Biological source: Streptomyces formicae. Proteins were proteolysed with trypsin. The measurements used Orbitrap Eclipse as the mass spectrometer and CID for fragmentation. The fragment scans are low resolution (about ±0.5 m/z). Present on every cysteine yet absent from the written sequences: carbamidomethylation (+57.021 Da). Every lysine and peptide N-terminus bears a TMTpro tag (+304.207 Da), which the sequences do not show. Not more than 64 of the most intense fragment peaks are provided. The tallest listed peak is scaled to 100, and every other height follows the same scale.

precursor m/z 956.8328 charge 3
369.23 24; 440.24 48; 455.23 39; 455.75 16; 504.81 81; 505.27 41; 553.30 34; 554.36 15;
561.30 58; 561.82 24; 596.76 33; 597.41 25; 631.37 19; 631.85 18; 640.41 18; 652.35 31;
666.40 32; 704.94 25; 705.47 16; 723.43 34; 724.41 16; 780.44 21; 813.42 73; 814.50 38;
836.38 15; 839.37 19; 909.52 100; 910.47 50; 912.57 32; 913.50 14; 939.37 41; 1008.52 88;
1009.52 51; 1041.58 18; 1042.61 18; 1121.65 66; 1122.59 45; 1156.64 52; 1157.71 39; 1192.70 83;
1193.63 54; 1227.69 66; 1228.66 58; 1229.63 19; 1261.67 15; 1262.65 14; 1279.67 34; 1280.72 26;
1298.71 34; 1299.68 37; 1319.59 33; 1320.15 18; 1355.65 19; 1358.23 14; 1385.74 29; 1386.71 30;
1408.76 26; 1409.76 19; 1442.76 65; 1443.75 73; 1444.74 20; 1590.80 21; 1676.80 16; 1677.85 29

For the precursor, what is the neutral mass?
Taking the proton mass 1.00728 off the m/z and then multiplying by 3 gives 2867.477 Da.

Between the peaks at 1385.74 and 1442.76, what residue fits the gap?
Gap 57.02: glycine (G), residue mass 57.02.

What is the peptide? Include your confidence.
- EFAAGEVLASFGSAADEVFLLAHGR	99%

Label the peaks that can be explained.
369.23 y3; 440.24 y4; 553.30 y5; 666.40 y6; 813.42 y7; 912.57 y8; 1041.58 y9; 1156.64 y10; 1227.69 y11; 1298.71 y12; 1385.74 y13; 1442.76 y14; 1676.80 y16; 839.37 y16^2; 652.35 b3; 723.43 b4; 780.44 b5; 909.52 b6; 1008.52 b7; 1121.65 b8; 1192.70 b9; 1279.67 b10; 640.41 b10^2; 1319.59 b23^2; 705.47 b4-H2O; 1261.67 b10-H2O; 1408.76 b11-H2O; 554.36 y5 isotope; 724.41 b4 isotope; 814.50 y7 isotope; 910.47 b6 isotope; 913.50 y8 isotope; 1009.52 b7 isotope; 1122.59 b8 isotope; 1157.71 y10 isotope; 1193.63 b9 isotope; 1228.66 y11 isotope; 1262.65 b10-H2O isotope; 1280.72 b10 isotope; 1386.71 y13 isotope; 1409.76 b11-H2O isotope; 1443.75 y14 isotope

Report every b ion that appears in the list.
b3, b4, b5, b6, b7, b8, b9, b10 and b23.

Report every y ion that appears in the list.
y3, y4, y5, y6, y7, y8, y9, y10, y11, y12, y13, y14 and y16.

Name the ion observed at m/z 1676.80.
You are looking at y16 at m/z 1676.80, which corresponds to the last 16 residues (SFGSAADEVFLLAHGR), charge 1+.